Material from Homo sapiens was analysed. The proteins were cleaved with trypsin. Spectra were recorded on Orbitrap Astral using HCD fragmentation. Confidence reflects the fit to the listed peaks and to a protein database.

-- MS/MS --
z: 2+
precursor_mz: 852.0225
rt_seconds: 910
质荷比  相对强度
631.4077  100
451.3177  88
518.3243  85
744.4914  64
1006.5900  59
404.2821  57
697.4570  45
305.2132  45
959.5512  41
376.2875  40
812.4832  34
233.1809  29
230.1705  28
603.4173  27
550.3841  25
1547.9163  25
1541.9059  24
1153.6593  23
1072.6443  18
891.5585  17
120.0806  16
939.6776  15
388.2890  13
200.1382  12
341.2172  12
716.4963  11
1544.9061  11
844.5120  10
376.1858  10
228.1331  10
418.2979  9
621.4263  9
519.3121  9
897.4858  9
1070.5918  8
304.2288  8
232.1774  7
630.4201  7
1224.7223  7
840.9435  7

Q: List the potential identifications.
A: [TMTpro]-VNILFDFVK[TMTpro], probability 99%

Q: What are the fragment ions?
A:
y1 451.3177
y2 550.3841
y3 697.4570
y4 812.4832
y5 959.5512
y6 1072.6443
b1 404.2821
b2 518.3243
b3 631.4077
b4 744.4914
b5 891.5585
b6 1006.5900
b7 1153.6593
a1 376.2875
a3 603.4173
a4 716.4963
internal-NI-CO 200.1382
internal-NI 228.1331
internal-NIL 341.2172
internal-LFD 376.1858
imm(F) 120.0806
tag ion 305.2132

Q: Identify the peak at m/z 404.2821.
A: m/z 404.2821, ion b1, the first residue (V), charge 1+.

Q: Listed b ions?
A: b1, b2, b3, b4, b5, b6 and b7.

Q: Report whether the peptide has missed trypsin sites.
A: No site was missed.